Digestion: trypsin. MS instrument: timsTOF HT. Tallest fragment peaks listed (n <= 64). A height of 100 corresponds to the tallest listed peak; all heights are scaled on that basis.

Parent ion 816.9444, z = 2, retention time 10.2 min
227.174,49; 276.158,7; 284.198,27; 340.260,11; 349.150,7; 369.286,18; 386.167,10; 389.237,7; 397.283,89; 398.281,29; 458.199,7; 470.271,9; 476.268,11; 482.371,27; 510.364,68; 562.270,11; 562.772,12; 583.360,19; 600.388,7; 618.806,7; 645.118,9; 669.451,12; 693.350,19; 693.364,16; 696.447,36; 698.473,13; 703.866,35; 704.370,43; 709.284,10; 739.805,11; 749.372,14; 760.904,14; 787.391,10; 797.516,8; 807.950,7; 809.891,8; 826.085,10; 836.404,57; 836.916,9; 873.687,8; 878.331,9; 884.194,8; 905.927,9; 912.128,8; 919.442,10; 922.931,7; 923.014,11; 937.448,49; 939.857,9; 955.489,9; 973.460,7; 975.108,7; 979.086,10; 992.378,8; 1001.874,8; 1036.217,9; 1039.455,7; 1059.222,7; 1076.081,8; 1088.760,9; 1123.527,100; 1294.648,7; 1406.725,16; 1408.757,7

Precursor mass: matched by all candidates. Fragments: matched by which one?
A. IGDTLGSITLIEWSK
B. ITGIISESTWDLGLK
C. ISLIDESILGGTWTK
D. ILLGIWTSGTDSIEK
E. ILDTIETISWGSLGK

Choice D (ILLGIWTSGTDSIEK). Matched ions (b and y): 0 for A, 0 for B, 0 for C, 16 for D and 3 for E.

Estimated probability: 99%
Fragment matches:
  276.158 y2
  389.237 y3
  476.268 y4
  749.372 y7
  836.404 y8
  937.448 y9
  1123.527 y10
  562.270 y10^2
  618.806 y11^2
  1406.725 y13
  703.866 y13^2
  227.174 b2
  340.260 b3
  397.283 b4
  510.364 b5
  696.447 b6
  919.442 y9-18
  369.286 a4
  482.371 a5
  807.950 parent-18^2
  284.198 int. LLG
  562.772 y10^2 iso1
  704.370 y13^2 iso1